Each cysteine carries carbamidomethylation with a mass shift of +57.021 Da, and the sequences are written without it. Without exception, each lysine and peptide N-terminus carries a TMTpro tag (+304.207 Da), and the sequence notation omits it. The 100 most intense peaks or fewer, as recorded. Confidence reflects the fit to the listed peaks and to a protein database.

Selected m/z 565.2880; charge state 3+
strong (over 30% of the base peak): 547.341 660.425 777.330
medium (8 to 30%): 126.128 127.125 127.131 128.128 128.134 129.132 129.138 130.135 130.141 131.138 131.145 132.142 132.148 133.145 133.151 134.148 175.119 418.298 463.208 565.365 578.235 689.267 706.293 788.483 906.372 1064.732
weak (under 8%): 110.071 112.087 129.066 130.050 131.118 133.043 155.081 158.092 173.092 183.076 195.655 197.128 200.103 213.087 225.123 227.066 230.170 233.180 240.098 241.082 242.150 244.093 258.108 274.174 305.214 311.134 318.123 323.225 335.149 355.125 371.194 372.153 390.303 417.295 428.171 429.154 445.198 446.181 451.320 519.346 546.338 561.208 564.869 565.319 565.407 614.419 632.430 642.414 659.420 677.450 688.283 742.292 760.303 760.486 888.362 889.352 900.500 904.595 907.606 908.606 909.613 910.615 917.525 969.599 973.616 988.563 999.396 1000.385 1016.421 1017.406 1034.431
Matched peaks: 175.119 is y1, 335.149 is y2, 463.208 is y3, 578.235 is y4, 706.293 is y5, 777.330 is y6, 906.372 is y7, 1034.431 is y8, 418.298 is b1, 547.341 is b2, 660.425 is b3, 788.483 is b4, 917.525 is b5, 988.563 is b6, 158.092 is y1-NH3, 318.123 is y2-NH3, 445.198 is y3-H2O, 446.181 is y3-NH3, 561.208 is y4-NH3, 688.283 is y5-H2O, 689.267 is y5-NH3, 760.303 is y6-NH3, 888.362 is y7-H2O, 889.352 is y7-NH3, 1016.421 is y8-H2O, 1017.406 is y8-NH3, 642.414 is b3-H2O, 900.500 is b5-NH3, 390.303 is a1, 519.346 is a2, 632.430 is a3, 760.486 is a4, 200.103 is AQ internal, 240.098 is QE-H2O internal, 242.150 is LQ internal, 244.093 is QD internal, 258.108 is QE internal, 371.194 is ELQ internal, 372.153 is QDQ internal, 112.087 is immonium R-NH3, 133.043 is immonium C(cam), 305.214 is cleaved tag, 126.128 is tag reporter, 127.125 is tag reporter, 127.131 is tag reporter, 128.128 is tag reporter, 128.134 is tag reporter, 129.132 is tag reporter, 129.138 is tag reporter, 130.135 is tag reporter, 130.141 is tag reporter, 131.138 is tag reporter, 131.145 is tag reporter, 132.142 is tag reporter, 132.148 is tag reporter, 133.145 is tag reporter, 133.151 is tag reporter, 134.148 is tag reporter
Ranked matches:
1) LELQEAQDQCR [near certain]
Formula: C63[13C]7H117N19[15N]2O25S
Intensity explained: 85%
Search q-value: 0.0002
Protein's organism: Rattus norvegicus
Observed mass: 1692.842 Da
Order not shown by the fragments: none

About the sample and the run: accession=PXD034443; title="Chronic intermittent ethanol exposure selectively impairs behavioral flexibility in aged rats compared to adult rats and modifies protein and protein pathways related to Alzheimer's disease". The sample derives from Rattus norvegicus. Young adult (8 weeks) and aged (70 weeks) rats received ethanol or water by gavage every other day ten times, then were tested for spatial memory and behavioral flexibility. Hippocampal proteomes and phosphoproteomes were compared between ethanol- and water-treated rats within each age group using TMTpro multiplexing, with one plex per age group fractionated into many runs. enzyme=trypsin. The peptides were measured on Q Exactive HF.